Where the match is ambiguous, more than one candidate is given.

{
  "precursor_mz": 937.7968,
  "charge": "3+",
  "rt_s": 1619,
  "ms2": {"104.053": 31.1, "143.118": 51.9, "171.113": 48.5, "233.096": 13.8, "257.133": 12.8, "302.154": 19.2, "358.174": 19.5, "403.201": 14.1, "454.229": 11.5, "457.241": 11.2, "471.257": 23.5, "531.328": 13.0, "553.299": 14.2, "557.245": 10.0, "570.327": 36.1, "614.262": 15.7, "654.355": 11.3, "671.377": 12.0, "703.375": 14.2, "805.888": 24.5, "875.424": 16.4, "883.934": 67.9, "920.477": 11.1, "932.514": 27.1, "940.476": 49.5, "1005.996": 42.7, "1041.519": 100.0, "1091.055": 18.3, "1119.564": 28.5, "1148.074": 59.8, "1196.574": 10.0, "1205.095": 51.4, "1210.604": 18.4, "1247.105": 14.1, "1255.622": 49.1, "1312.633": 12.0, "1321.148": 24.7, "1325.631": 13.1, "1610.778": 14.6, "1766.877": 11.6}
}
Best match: AVMTNGGVAMIGVGEVDYDTKGDRVEK 0.99
Modified residues: none | Chemical formula: C118H195N33O42S2 | Precursor error: +3.8 ppm | Matched intensity: 84% | Bond coverage: 16 of 26 | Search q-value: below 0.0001 | Source protein: Cell division protein FtsZ (ftsz2, Q6LX52) | Residues: 230-256
Annotated peaks: 104.053 [imm(M)], 143.118 [a2], 171.113 [b2], 233.096 [int MT], 302.154 [b3], 403.201 [b4], 531.328 [y4], 557.245 [b6-NH3], 614.262 [b7-NH3], 703.375 [y6], 805.888 [y14++], 875.424 [y16-NH3++], 883.934 [y16++], 932.514 [y8], 940.476 [y17++], 1005.996 [y18++], 1041.519 [y19++], 1091.055 [y20++], 1119.564 [y21++], 1148.074 [y22++], 1196.574 [y23-NH3++], 1205.095 [y23++], 1210.604 [y10], 1247.105 [y24-NH3++], 1255.622 [y24++], 1312.633 [y25-NH3++], 1321.148 [y25++], 1325.631 [y11], 1610.778 [y14], 1766.877 [y16]

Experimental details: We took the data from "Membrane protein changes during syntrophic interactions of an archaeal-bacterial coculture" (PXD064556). Species listed for the study: Nitratidesulfovibrio vulgaris str. Hildenborough and Methanococcus maripaludis S2. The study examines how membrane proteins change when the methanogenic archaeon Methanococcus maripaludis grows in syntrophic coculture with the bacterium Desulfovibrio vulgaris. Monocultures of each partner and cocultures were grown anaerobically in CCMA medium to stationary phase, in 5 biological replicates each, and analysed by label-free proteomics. Experimental condition: treatment: monoculture; material: whole cells; medium: CCMA medium, anaerobic, 37 °C; time: stationary phase. Digestion of the proteins employed trypsin. The instrument was Orbitrap Exploris 480, and the fragmentation method was HCD.